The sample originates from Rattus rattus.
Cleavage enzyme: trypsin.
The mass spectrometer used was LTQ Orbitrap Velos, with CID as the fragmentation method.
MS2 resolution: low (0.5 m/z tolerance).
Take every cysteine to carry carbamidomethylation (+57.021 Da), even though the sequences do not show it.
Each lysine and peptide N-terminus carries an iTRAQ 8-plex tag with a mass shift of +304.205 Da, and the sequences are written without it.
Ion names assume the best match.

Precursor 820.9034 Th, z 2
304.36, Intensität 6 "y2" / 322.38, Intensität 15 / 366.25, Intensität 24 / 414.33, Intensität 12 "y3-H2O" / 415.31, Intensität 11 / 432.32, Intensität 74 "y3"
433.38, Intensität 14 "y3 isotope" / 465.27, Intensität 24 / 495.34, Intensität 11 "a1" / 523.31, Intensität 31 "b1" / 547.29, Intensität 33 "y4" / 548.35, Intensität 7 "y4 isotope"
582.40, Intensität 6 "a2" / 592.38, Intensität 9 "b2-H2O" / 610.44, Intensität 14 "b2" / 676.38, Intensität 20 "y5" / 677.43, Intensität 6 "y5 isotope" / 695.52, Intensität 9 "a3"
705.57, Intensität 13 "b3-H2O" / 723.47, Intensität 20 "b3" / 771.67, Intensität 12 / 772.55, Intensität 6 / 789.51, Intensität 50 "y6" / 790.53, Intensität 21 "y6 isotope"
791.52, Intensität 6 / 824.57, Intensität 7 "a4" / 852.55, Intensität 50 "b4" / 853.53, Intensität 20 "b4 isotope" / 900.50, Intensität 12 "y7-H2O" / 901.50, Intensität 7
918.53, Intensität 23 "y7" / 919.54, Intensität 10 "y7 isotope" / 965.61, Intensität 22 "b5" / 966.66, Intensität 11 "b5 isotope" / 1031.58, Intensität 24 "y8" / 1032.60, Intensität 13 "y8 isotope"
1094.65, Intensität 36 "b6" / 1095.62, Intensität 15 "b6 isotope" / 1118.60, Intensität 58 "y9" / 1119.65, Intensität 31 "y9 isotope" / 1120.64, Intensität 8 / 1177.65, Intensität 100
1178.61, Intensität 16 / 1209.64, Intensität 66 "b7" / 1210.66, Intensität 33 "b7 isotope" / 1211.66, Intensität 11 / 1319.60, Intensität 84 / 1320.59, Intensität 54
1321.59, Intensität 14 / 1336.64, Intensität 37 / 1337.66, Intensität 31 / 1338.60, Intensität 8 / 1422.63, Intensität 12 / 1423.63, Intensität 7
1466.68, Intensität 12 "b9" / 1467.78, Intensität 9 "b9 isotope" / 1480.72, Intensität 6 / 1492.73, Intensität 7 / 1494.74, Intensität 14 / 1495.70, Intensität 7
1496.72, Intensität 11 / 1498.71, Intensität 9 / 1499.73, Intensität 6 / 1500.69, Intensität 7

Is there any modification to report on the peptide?
Yes. On the peptide: dioxidation on W1.

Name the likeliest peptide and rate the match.
W(+31.99)SLELEDQER
How sure: high

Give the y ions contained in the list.
y2, y3, y4, y5, y6, y7, y8 and y9.